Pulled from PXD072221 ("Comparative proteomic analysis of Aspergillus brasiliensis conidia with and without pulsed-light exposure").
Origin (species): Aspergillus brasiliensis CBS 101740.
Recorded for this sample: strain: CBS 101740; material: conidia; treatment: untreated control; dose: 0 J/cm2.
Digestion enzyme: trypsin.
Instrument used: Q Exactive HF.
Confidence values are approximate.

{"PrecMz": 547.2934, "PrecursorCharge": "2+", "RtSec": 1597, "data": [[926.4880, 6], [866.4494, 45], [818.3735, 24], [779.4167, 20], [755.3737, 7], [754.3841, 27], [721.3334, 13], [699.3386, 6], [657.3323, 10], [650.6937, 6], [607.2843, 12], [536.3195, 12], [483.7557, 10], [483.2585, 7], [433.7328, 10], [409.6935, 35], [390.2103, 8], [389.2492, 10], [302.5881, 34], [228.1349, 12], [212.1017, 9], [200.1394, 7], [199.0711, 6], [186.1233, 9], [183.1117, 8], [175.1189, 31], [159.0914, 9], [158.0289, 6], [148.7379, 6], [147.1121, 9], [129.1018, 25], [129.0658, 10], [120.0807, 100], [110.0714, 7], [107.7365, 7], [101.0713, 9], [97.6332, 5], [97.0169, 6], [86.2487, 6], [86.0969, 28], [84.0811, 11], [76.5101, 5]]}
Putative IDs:
  GAVSGWFGGKK (secure)
Modifications: none
Elemental formula: C51H76N14O13
Mass error: +0.6 ppm
Backbone bonds with an ion: 6 of 10
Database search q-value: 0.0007
Organism: Aspergillus brasiliensis
Annotated peaks: 84.0811: imm K-NH3; 101.0713: a2; 120.0807: imm F; 129.0658: b2; 129.1018: y1-H2O; 147.1121: y1; 159.0914: imm W; 186.1233: int GK; 200.1394: a3; 228.1349: b3; 389.2492: y4; 390.2103: y7++; 433.7328: y8++; 483.2585: y9++; 536.3195: y5; 779.4167: y7; 866.4494: y8